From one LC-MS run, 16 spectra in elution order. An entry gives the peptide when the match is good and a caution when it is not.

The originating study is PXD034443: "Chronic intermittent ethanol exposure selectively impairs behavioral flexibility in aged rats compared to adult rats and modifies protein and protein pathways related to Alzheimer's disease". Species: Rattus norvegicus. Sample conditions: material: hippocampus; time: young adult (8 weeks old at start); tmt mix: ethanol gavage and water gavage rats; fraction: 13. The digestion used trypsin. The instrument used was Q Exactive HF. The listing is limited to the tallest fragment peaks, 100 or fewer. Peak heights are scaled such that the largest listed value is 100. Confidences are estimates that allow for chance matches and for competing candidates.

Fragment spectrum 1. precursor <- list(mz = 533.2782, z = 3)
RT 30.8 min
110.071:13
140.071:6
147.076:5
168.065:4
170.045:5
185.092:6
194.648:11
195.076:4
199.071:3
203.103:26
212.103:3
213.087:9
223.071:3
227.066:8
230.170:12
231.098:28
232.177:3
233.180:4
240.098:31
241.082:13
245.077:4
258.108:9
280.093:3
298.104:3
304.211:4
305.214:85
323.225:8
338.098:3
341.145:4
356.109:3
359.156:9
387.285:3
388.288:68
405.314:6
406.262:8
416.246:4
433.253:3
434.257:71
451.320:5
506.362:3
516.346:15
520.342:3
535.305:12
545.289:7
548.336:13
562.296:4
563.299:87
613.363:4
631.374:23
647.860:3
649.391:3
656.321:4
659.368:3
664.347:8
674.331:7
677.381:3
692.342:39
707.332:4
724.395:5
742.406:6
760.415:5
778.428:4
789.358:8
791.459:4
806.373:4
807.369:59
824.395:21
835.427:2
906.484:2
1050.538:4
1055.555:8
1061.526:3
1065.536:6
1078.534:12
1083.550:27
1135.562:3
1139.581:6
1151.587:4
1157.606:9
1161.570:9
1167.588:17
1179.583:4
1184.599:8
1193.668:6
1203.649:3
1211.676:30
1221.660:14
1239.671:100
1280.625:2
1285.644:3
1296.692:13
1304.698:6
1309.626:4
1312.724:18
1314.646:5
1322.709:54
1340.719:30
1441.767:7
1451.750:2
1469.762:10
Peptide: [+304.2071]-EEEGGDPEK[+304.2071]
Chance of being right: 55%
Could also be: none close
Ion assignments: {"305.214": "cleaved tag", "406.262": "a1+", "434.257": "b1+", "451.320": "y1+", "535.305": "a2+", "545.289": "b2-H2O+", "563.299": "b2+", "664.347": "a3+", "674.331": "b3-H2O+", "692.342": "b3+", "906.484": "y6+"}

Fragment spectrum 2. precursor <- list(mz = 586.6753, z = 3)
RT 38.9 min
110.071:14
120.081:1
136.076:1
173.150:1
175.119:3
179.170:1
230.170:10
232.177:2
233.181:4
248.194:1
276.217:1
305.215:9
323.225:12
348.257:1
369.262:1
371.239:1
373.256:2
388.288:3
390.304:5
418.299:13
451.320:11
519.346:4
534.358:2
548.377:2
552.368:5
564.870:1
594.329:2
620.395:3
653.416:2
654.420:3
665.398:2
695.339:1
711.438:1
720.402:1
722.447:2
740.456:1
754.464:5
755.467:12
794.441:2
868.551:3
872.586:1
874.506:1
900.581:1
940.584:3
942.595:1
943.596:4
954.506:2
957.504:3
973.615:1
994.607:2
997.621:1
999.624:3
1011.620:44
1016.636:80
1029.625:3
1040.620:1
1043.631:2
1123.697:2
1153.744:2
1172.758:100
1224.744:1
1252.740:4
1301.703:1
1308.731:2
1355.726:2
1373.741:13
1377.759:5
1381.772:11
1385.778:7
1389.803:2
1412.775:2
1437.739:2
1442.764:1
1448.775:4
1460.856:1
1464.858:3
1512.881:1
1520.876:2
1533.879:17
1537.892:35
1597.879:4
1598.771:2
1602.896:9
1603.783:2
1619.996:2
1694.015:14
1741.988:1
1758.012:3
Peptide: no peptide assigned

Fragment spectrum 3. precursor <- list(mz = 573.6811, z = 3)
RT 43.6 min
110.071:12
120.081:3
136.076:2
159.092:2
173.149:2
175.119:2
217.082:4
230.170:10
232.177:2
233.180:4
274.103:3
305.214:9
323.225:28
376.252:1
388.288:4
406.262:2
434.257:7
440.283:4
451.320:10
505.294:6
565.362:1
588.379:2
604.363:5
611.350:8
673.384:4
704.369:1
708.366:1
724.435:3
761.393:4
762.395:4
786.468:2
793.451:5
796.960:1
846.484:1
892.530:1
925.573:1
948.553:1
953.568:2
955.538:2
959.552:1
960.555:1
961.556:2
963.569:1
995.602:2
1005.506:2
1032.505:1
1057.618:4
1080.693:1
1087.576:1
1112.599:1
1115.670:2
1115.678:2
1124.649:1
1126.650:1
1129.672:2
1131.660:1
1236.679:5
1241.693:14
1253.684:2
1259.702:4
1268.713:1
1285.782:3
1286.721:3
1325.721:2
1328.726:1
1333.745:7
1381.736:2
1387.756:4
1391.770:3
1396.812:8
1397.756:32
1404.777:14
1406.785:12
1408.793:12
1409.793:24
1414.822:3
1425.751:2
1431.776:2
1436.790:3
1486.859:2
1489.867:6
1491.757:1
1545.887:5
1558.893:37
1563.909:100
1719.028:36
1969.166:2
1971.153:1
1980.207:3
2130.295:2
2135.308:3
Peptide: unidentified

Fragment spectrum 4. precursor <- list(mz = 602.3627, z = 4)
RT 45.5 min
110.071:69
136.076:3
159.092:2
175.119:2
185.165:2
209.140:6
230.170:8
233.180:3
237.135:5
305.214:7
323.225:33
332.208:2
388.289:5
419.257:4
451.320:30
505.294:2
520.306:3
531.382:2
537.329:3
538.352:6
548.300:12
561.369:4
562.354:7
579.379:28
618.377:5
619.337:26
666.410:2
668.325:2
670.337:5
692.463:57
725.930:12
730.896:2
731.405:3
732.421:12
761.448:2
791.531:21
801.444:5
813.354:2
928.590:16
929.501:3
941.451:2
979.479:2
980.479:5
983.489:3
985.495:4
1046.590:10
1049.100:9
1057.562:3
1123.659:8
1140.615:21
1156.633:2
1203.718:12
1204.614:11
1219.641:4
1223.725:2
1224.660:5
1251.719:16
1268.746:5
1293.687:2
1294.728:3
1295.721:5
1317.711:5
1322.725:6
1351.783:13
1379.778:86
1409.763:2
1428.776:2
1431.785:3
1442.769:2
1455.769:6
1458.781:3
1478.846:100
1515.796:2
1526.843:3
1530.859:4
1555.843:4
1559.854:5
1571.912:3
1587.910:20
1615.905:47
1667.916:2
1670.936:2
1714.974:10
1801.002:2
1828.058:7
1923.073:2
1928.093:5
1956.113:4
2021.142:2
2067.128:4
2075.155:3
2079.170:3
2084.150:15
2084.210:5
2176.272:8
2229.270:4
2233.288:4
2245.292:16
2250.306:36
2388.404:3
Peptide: no peptide assigned

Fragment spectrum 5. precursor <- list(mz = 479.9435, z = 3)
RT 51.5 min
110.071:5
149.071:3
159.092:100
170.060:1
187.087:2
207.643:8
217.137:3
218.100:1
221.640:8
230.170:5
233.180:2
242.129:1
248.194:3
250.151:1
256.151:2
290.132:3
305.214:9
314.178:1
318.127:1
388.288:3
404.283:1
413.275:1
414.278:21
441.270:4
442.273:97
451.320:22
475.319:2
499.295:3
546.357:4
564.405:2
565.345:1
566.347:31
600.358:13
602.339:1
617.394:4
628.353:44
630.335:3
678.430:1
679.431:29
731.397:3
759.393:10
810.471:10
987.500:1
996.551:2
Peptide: unknown

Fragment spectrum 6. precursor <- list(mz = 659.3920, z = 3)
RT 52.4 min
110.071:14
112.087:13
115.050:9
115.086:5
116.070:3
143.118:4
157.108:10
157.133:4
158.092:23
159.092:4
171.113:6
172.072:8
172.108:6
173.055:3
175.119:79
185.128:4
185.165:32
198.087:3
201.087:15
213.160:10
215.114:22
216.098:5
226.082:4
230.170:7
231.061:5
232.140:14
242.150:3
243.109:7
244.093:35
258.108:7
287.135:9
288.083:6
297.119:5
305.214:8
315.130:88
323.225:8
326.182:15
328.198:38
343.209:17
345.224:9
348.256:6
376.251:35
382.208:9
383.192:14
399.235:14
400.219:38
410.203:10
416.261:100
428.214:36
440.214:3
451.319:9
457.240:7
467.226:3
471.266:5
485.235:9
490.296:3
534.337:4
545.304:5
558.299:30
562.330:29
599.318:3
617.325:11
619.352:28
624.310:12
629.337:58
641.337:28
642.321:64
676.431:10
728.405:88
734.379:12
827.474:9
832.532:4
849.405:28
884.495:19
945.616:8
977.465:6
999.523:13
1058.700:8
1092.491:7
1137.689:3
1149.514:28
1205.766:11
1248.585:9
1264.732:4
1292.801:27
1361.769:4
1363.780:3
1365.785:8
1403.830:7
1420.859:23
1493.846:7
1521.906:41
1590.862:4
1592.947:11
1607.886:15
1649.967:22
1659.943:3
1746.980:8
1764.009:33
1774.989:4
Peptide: no confident match

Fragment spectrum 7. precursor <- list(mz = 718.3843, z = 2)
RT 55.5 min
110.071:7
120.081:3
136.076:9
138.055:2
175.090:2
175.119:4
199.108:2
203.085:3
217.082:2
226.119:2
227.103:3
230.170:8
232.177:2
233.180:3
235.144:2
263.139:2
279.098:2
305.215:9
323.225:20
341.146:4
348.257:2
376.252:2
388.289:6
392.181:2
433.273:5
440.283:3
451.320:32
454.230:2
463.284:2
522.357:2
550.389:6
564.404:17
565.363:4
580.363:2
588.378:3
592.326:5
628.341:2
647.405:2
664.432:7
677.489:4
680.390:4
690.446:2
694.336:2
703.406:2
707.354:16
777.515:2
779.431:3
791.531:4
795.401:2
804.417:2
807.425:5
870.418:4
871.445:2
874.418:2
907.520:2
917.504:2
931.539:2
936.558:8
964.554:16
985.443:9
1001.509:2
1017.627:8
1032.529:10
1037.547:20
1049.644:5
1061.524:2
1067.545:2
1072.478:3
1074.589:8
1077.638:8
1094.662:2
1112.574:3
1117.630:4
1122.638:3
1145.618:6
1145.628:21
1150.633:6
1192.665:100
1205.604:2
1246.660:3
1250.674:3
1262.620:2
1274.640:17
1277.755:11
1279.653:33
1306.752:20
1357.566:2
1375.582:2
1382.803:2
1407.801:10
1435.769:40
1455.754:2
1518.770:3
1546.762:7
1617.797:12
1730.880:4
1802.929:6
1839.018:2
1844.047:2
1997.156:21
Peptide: not identified

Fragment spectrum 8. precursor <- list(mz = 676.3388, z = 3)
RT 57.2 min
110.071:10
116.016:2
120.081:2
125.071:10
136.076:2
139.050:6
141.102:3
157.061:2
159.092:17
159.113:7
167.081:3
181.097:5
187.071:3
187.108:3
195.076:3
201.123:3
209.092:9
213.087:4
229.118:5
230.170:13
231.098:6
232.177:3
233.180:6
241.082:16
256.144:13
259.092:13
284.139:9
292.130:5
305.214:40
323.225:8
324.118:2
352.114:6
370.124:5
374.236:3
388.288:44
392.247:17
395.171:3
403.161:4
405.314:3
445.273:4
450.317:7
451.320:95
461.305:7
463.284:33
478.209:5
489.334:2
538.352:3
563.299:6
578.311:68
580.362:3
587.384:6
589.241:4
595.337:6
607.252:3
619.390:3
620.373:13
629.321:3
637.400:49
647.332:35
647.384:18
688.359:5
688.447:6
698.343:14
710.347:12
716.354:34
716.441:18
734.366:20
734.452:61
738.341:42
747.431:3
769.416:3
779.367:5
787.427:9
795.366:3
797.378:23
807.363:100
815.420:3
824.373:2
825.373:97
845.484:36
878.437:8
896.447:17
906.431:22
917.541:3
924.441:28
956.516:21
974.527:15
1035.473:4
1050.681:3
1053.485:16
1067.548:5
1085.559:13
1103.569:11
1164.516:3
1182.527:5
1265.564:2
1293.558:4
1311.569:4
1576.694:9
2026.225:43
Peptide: no peptide assigned

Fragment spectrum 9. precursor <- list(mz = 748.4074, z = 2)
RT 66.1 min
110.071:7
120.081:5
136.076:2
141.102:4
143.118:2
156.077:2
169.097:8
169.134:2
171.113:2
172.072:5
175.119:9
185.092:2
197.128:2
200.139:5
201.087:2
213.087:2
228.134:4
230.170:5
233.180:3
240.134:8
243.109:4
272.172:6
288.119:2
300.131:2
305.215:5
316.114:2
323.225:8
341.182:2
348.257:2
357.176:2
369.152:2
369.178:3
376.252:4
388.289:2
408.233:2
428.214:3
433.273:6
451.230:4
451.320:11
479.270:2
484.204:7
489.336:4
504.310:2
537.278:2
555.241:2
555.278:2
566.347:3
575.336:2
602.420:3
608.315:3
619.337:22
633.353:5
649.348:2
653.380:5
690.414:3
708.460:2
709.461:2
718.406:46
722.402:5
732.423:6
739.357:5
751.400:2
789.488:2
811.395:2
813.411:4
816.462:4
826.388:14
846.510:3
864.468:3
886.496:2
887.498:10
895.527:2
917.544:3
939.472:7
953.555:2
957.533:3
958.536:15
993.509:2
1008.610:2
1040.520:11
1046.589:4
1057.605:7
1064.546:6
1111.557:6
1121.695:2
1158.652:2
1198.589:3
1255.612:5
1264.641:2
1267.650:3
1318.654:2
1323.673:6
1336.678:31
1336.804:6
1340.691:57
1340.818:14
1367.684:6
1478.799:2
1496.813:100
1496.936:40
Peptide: [+304.2071]-QAEVLAEFER
Chance of being right: 30%
Could also be: none close
Ion assignments: {"120.081": "F immonium", "175.119": "y1+", "305.215": "cleaved tag", "433.273": "b1+", "451.230": "y3+", "504.310": "b2+", "633.353": "b3+", "732.423": "b4+"}

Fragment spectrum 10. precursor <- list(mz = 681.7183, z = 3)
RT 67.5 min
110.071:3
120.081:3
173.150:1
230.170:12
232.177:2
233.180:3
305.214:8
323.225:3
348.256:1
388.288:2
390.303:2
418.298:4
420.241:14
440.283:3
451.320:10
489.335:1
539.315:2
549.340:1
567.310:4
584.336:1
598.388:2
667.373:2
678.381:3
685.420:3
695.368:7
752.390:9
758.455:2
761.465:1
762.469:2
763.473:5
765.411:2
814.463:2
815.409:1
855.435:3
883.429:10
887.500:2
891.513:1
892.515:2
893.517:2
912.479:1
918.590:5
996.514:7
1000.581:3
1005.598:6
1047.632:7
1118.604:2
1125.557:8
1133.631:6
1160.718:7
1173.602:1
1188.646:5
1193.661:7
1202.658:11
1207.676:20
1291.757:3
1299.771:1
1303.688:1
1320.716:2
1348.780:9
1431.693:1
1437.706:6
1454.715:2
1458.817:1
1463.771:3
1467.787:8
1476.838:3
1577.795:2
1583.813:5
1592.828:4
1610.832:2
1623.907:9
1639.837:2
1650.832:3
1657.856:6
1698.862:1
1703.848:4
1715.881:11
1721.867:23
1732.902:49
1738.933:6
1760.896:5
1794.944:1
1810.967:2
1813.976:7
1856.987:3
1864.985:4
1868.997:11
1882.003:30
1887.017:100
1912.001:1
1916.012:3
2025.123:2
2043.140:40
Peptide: no peptide assigned

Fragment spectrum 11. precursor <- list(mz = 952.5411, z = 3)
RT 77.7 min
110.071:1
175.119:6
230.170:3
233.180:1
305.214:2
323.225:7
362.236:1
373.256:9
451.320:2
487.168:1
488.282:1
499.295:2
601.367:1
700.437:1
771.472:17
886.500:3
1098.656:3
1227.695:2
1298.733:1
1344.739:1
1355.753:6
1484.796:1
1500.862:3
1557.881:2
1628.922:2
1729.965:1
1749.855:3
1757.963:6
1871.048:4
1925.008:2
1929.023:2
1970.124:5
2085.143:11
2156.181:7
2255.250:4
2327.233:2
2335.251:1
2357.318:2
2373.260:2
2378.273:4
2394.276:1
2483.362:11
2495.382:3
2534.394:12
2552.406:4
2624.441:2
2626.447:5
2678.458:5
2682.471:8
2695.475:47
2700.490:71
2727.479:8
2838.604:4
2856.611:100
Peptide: no peptide assigned

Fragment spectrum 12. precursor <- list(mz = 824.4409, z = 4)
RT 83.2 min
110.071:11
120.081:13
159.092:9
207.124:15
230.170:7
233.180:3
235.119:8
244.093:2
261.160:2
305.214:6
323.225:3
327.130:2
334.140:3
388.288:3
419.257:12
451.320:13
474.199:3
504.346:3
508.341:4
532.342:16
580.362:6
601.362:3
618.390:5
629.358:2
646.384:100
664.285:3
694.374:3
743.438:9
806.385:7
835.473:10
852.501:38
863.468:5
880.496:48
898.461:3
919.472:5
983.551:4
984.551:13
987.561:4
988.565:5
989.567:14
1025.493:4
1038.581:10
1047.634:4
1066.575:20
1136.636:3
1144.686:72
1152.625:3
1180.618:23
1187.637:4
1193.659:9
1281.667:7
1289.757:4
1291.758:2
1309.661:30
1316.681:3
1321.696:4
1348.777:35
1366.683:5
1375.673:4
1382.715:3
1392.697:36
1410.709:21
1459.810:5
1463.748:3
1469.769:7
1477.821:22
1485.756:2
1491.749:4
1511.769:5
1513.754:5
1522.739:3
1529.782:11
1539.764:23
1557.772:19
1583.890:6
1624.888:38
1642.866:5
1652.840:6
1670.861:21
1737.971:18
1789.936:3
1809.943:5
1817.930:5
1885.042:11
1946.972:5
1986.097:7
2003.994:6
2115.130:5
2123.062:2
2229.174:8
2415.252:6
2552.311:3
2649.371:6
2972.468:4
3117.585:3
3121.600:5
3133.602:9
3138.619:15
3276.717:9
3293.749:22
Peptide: no confident match

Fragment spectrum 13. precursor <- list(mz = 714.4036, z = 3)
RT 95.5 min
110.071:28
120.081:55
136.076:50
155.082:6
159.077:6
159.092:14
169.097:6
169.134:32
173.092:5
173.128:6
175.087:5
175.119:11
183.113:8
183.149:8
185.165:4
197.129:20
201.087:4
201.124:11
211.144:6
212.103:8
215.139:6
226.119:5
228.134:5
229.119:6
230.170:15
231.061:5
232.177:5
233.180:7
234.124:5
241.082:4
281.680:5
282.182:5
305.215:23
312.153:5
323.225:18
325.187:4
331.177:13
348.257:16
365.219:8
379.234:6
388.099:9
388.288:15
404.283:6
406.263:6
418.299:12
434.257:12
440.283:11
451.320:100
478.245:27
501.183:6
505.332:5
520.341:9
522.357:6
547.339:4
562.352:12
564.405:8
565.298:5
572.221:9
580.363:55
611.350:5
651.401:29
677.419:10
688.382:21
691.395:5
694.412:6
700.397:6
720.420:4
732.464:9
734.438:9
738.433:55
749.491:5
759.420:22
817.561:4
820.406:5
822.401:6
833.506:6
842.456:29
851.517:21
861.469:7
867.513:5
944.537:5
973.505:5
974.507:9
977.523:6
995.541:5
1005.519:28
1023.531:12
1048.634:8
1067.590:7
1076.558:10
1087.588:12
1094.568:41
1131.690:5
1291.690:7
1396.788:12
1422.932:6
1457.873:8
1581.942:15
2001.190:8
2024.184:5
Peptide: not identified

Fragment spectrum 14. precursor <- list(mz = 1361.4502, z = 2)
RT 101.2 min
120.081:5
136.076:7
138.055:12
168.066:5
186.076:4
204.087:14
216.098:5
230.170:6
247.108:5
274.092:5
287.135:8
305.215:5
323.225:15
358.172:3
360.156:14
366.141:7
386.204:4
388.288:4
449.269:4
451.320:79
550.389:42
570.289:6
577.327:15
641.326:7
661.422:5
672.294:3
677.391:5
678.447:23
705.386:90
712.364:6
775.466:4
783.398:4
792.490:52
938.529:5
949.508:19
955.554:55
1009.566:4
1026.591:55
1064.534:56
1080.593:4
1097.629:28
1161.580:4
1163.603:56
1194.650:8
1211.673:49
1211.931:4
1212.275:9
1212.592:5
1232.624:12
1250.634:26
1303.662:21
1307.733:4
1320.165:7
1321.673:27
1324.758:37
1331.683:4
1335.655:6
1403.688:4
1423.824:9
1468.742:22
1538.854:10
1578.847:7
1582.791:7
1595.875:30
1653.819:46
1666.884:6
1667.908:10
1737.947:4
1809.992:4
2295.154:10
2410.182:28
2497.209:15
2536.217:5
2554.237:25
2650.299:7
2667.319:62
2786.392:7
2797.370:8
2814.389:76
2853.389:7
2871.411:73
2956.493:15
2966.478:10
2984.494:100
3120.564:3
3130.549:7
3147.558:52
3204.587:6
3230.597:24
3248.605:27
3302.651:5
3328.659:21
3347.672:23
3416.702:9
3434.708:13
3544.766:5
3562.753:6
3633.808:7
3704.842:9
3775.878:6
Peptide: no confident match

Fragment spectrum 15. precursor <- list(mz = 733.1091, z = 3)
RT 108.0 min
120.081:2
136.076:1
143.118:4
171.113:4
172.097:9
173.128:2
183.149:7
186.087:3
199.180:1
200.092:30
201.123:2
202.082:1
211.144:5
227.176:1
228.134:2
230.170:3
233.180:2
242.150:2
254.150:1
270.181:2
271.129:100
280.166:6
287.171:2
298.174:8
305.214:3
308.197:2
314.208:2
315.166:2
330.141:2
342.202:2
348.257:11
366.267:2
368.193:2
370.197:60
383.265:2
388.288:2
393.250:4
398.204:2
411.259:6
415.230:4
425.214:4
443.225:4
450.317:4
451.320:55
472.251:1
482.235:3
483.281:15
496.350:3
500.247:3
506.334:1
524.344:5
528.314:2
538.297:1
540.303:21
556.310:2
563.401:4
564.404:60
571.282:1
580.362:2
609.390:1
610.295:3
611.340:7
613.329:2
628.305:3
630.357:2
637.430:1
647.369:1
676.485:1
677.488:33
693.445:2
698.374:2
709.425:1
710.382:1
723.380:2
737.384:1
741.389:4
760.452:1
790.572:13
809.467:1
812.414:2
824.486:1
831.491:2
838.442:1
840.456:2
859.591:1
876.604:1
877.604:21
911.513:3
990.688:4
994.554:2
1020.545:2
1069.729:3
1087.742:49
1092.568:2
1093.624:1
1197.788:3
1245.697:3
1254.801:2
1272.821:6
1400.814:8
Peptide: unknown

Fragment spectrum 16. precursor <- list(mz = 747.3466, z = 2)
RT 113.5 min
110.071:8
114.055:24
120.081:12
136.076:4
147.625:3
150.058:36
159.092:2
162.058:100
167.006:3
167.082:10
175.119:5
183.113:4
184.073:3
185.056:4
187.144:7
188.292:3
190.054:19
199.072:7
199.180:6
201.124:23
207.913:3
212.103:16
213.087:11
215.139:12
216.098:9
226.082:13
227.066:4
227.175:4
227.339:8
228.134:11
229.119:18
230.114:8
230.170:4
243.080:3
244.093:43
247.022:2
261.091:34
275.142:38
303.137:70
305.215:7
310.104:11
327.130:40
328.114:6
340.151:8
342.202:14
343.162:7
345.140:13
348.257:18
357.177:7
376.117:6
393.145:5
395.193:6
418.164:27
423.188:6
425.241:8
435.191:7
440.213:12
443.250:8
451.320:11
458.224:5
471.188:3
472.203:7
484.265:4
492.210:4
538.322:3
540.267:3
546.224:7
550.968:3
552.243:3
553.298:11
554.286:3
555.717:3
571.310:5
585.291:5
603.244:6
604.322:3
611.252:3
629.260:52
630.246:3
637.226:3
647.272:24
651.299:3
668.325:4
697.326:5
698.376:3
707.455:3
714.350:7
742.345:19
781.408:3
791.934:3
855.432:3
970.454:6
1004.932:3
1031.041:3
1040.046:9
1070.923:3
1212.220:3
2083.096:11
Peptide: unknown